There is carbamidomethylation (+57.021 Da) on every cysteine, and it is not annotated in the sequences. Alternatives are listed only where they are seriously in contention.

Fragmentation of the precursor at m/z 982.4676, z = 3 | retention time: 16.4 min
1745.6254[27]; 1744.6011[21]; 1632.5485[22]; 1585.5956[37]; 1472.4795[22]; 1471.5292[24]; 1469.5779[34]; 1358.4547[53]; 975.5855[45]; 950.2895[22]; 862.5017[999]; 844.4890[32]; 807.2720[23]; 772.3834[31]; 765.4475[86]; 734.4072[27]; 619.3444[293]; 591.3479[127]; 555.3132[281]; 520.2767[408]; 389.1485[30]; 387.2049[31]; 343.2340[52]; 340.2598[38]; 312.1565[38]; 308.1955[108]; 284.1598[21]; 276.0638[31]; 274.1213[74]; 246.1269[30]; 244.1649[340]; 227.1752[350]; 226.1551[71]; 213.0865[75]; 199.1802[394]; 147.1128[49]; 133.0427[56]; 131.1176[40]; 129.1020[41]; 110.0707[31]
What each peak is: 110.0707: immonium H, 129.1020: y1-H2O, 133.0427: immonium C(cam), 147.1128: y1, 199.1802: a2, 213.0865: int(PD), 226.1551: y2-H2O, 227.1752: b2, 244.1649: y2, 246.1269: int(LC-CO), 274.1213: int(LC), 276.0638: int(CD), 308.1955: int(IPP), 312.1565: int(PDV), 340.2598: b3, 343.2340: y3, 387.2049: int(LLC), 389.1485: int(LCD), 520.2767: int(PPLPD), 555.3132: y5, 619.3444: int(PPLPDV), 765.4475: y7, 844.4890: y8-H2O, 862.5017: y8, 975.5855: y9
Best candidate: LLLCDGCDDSYHTFCLIPPLPDVPK - 90%
Modifications: only the fixed ones | Molecular formula: C131H201N31O40S3 | Calculated monoisotopic mass: 2944.3809 Da | Precursor mass error: +0.0 ppm | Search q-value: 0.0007

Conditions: Proteolysis was carried out with trypsin. For these measurements the instrument was Orbitrap Fusion Lumos.